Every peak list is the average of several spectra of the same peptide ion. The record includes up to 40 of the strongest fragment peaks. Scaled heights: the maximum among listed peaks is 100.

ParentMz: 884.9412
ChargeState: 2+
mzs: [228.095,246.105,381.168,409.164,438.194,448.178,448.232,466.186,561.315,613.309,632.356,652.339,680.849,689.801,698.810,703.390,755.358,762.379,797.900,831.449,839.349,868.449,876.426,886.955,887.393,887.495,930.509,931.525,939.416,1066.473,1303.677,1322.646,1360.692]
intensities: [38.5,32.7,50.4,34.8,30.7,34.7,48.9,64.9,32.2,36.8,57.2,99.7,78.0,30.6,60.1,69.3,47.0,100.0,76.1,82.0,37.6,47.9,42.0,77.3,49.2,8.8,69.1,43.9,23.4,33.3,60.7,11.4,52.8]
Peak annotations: 448.232 (y4); 561.315 (y5); 632.356 (y6); 703.390 (y7); 831.449 (y8); 930.509 (y9); 1303.677 (y12); 652.339 (y12(2+)); 1360.692 (y13); 680.849 (y13(2+)); 762.379 (y14(2+)); 797.900 (y15(2+)); 246.105 (b3); 409.164 (b4); 466.186 (b5); 839.349 (b8); 1066.473 (b10); 228.095 (b3-18); 448.178 (b5-18); 381.168 (a4); 438.194 (a5); 876.426 (precursor-17(2+)); 931.525 (y9 M+1)
Potential peptides:
1) SSAYGPEFVQAALSVDK	very strong
Modifications: none; Residues the ladder does not order: P6-F8, S14-K17

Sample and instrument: Sample origin: Zea mays. Ion dissociation was performed by CID.